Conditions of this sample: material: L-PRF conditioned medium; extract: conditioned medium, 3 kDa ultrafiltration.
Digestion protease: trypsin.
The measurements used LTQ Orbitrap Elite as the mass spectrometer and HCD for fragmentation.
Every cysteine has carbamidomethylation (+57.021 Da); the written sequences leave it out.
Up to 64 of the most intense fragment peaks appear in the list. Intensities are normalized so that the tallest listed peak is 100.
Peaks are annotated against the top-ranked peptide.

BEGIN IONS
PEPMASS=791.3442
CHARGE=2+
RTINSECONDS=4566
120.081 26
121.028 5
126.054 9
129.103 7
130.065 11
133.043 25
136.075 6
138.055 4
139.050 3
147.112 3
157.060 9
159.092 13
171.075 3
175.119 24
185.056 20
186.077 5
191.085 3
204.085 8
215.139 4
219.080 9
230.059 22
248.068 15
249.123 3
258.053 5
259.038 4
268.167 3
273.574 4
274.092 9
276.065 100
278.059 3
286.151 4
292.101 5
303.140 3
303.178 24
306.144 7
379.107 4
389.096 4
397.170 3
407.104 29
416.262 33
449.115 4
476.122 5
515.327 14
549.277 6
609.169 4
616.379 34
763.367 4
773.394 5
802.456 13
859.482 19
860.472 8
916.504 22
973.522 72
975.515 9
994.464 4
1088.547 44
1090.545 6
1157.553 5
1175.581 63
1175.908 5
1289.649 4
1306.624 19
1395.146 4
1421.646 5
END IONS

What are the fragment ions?
* 175.12 = y(1) +R
* 303.18 = y(2) +Q
* 416.26 = y(3) +I
* 515.33 = y(4) +V
* 616.38 = y(5) +T
* 802.46 = y(6) +W
* 859.48 = y(7) +G
* 916.50 = y(8) +G
* 973.52 = y(9) +G
* 1088.55 = y(10) +D
* 1175.58 = y(11) +S
* 1306.62 = y(12) +M
* 1421.65 = y(13) +D
* 276.07 = b(2) +CD
* 407.10 = b(3) +M
* 609.17 = b(5) +SD
* 286.15 = y(2)-NH3
* 258.05 = b(2)-H2O
* 389.10 = b(3)-H2O
* 476.12 = b(4)-H2O
* 133.04 = a(1)
* 248.07 = a(2)
* 379.11 = a(3)
* 191.09 = int. MS-CO
* 219.08 = int. MS
* 159.09 = imm(W)

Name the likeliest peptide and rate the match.
CDMSDGGGWTVIQR
Match probability: 99%

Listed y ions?
y1, y2, y3, y4, y5, y6, y7, y8, y9, y10, y11, y12 and y13.